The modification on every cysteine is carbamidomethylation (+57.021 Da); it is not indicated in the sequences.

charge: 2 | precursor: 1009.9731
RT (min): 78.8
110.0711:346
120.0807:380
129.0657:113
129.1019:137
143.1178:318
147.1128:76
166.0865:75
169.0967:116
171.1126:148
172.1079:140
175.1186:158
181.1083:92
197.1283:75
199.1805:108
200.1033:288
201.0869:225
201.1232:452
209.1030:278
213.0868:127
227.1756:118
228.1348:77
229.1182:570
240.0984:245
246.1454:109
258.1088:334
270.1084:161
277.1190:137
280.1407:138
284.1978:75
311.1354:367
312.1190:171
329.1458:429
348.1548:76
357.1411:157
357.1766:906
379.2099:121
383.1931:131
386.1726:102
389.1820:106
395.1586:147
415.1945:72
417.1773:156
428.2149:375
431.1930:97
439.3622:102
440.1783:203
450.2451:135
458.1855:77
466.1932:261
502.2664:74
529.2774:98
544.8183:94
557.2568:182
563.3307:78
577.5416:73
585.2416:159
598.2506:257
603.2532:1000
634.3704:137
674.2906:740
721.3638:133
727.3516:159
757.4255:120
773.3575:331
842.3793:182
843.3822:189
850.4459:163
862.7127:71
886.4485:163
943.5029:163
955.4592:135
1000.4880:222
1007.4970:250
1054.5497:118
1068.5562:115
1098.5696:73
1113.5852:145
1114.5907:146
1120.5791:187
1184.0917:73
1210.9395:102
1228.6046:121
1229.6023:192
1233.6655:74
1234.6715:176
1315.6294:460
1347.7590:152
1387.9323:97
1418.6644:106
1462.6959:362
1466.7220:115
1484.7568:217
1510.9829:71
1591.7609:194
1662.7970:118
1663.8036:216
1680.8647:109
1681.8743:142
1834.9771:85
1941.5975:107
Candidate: VEQAEFSDLNLVAHAN(deam)GGF (almost certain, 99%)
Molecular formula: C89H131N23O31
Calculated monoisotopic mass: 2017.9381 Da
Error: -3.2 ppm
Share of listed intensity explained: 48%
Cleavages seen: 15 of 18
Protein match: Synapsin-1 (SYN1, P17600)
Residues: 143-161
Precursor neutral mass: 2017.932 Da
What each peak is:
110.0711 → imm H
120.0807 → imm F
166.0865 → y1
201.1232 → a2
229.1182 → b2
280.1407 → AHA internal
284.1978 → LVA internal
311.1354 → EQA-H2O internal
329.1458 → EQA internal
348.1548 → AEF internal
357.1766 → b3
379.2099 → VAHA internal
395.1586 → y4
428.2149 → b4
458.1855 → EQAE internal
466.1932 → y5
557.2568 → b5
603.2532 → y6
674.2906 → y7
773.3575 → y8
886.4485 → y9
1000.4880 → y10
1113.5852 → y11
1114.5907 → y11 isotope
1228.6046 → y12
1315.6294 → y13
1462.6959 → y14
1591.7609 → y15
1662.7970 → y16
1663.8036 → y16 isotope

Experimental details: This one is from Homo sapiens. MS/MS fragmentation: HCD.